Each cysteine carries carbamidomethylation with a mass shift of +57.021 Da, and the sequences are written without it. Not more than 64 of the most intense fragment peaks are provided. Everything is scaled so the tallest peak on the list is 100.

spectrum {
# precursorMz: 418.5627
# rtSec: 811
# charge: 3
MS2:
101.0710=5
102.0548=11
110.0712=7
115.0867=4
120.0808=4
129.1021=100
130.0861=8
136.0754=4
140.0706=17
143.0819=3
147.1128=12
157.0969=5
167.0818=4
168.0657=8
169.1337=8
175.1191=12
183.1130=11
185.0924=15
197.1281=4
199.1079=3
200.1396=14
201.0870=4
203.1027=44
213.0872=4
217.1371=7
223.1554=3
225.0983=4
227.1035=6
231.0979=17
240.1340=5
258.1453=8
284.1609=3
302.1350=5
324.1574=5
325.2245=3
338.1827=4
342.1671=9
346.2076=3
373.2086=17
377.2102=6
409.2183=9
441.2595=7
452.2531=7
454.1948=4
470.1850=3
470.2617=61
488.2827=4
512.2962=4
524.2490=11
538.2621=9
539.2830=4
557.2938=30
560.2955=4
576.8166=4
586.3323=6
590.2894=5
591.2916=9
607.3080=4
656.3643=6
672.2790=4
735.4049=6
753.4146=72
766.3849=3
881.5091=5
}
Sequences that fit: {"TEAAKPVSPPEK": "99%"}
Elemental formula: C55H92N14O19 | Theoretical neutral mass: 1252.6663 Da | Intensity explained: 75% | Bond coverage: 10 of 11 | Source protein: dihydrolipoyllysine-residue succinyltransferase (TGME49_219550, A0A125YJF1) | Location: 194-205 | Residues whose order the peaks leave open: P10-E11
Identified fragments:
immonium E: 102.05
int(AA-CO): 115.09
y1-H2O: 129.10
y1-NH3: 130.09
int(AA): 143.08
y1: 147.11
int(SP-CO): 157.10
int(SP-H2O): 167.08
int(PV-CO): 169.13
int(SP): 185.09
int(PV): 197.13
int(PE-CO): 199.11
int(AK): 200.14
int(EA): 201.09
a2: 203.10
b2-H2O: 213.09
int(PE): 227.10
b2: 231.10
y2-H2O: 258.15
int(PVS): 284.16
b3: 302.14
int(PPE): 324.16
int(KPV): 325.22
y3: 373.21
y7^2+: 377.21
y8^2+: 441.26
y4-H2O: 452.25
y4: 470.26
y10^2+: 512.30
y5-H2O: 539.28
y5: 557.29
y11^2+: 576.82
int(PVSPPE): 607.31
y6: 656.36
y7-H2O: 735.40
y7: 753.41
y8: 881.51

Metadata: Species sampled: Toxoplasma gondii ME49. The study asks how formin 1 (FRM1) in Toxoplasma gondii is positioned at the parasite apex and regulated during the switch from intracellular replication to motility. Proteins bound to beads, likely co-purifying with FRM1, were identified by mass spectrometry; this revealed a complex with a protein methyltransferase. Conditions of this sample: strain: ME49; extract: in-gel tryptic digest. Enzymatic digestion was performed using trypsin. The peptides were measured on Orbitrap Eclipse.